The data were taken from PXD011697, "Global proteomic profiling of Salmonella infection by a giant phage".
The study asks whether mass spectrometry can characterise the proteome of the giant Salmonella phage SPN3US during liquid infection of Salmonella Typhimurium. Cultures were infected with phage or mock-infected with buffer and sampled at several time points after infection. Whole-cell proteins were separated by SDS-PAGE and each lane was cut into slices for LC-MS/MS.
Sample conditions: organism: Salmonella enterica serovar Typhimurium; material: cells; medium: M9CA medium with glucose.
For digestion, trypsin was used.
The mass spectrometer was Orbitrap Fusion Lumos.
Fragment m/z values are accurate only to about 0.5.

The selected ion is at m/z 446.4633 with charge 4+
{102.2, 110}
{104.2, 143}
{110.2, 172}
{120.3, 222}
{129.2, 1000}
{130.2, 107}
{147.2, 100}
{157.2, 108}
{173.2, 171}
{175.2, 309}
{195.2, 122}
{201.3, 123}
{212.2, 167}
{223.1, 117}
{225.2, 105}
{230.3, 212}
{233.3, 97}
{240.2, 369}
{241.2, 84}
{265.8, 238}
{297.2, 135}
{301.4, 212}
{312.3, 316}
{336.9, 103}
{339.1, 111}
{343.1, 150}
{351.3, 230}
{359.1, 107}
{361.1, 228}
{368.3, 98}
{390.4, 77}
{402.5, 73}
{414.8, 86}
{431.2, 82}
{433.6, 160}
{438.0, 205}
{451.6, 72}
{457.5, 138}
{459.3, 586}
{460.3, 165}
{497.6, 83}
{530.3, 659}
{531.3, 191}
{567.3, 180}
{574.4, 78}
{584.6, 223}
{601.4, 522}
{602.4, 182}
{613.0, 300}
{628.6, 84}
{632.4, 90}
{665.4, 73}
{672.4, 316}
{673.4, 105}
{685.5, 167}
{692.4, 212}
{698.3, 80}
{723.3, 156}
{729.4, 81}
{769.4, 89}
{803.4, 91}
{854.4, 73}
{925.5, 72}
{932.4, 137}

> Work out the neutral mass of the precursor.
Neutral mass = 4 × (m/z − 1.00728) = 1781.824 Da.

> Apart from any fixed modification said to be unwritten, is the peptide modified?
Modifications to report: none.

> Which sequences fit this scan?
EQGVNSHVEMAAAFHR
Chance of being right: 0.99

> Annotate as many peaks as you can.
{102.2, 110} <?>
{104.2, 143} <imm M>
{110.2, 172} <imm H>
{120.3, 222} <imm F>
{129.2, 1000} <?>
{130.2, 107} <?>
{147.2, 100} <?>
{157.2, 108} <?>
{173.2, 171} <?>
{175.2, 309} <y(1)>
{195.2, 122} <?>
{201.3, 123} <?>
{212.2, 167} <?>
{223.1, 117} <?>
{225.2, 105} <?>
{230.3, 212} <y(3)(2+)>
{233.3, 97} <?>
{240.2, 369} <b(2)-18>
{241.2, 84} <?>
{265.8, 238} <y(4)(2+)>
{297.2, 135} <b(3)-18>
{301.4, 212} <y(5)(2+)>
{312.3, 316} <y(2)>
{336.9, 103} <y(6)(2+)>
{339.1, 111} <?>
{343.1, 150} <?>
{351.3, 230} <?>
{359.1, 107} <?>
{361.1, 228} <?>
{368.3, 98} <?>
{390.4, 77} <y(10)(3+)>
{402.5, 73} <y(7)(2+)>
{414.8, 86} <?>
{431.2, 82} <?>
{433.6, 160} <?>
{438.0, 205} <?>
{451.6, 72} <?>
{457.5, 138} <?>
{459.3, 586} <y(3)>
{460.3, 165} <y(3) 13C>
{497.6, 83} <?>
{530.3, 659} <y(4)>
{531.3, 191} <y(4) 13C>
{567.3, 180} <?>
{574.4, 78} <?>
{584.6, 223} <?>
{601.4, 522} <y(5)>
{602.4, 182} <y(5) 13C>
{613.0, 300} <?>
{628.6, 84} <y(11)(2+)>
{632.4, 90} <?>
{665.4, 73} <?>
{672.4, 316} <y(6)>
{673.4, 105} <y(6) 13C>
{685.5, 167} <y(12)(2+)>
{692.4, 212} <?>
{698.3, 80} <?>
{723.3, 156} <?>
{729.4, 81} <?>
{769.4, 89} <?>
{803.4, 91} <y(7)>
{854.4, 73} <?>
{925.5, 72} <?>
{932.4, 137} <y(8)>

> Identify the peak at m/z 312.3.
The identity of the m/z 312.3 peak is y(2): the last 2 residues (HR), charge 1+.

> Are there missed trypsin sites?
Count: 0.

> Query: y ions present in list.
y1, y2, y3, y4, y5, y6, y7, y8, y10, y11 and y12.